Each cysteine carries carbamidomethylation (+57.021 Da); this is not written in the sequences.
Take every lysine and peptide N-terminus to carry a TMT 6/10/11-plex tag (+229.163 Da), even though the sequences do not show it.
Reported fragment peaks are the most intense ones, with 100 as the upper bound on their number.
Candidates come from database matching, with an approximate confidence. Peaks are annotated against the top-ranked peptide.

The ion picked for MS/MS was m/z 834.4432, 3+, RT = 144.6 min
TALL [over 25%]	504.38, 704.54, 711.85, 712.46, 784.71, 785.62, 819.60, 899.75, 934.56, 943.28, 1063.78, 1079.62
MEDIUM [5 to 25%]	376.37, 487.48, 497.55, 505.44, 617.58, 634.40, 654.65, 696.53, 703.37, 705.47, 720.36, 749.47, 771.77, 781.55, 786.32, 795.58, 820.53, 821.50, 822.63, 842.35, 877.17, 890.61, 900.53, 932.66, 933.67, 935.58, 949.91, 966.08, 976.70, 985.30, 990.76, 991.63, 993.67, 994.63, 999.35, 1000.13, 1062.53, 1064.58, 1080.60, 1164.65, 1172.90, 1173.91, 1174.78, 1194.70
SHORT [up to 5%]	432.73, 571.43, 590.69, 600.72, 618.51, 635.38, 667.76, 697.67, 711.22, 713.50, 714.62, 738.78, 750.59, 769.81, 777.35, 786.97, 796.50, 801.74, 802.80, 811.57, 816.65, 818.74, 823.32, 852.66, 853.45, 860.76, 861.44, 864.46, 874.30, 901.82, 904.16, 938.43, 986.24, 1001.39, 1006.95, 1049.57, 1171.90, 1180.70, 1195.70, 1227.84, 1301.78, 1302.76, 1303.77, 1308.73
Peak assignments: [(376.37, "y1"), (497.55, "b6²⁺"), (504.38, "y2"), (617.58, "y3"), (618.51, "y3 isotope"), (654.65, "b8²⁺"), (696.53, "b3"), (697.67, "b3 isotope"), (704.54, "y4"), (705.47, "y4 isotope"), (711.85, "b9²⁺"), (785.62, "b10²⁺"), (819.60, "y5"), (820.53, "y5 isotope"), (899.75, "b12²⁺"), (932.66, "y6"), (943.28, "b13²⁺"), (990.76, "b14-H2O²⁺"), (993.67, "b6"), (994.63, "b6 isotope"), (1063.78, "b15²⁺"), (1079.62, "y7"), (1080.60, "y7 isotope"), (1194.70, "y8"), (1195.70, "y8 isotope")]
Likeliest peptide: RFYPAEWQDFLDSLQK (very high)
Mods: only the fixed ones
Share of listed intensity explained: 52%
Bond coverage: 10 of 15
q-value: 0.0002
Measured neutral mass: 2500.308 Da
Order not fixed by the main ion series: R1-Y3, P4-E6, W7-Q8

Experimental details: The sample originates from Homo sapiens. The sample was digested using trypsin. The instrument in this experiment was Orbitrap Fusion Lumos; ions were fragmented by CID. Fragment tolerance: 0.5 m/z.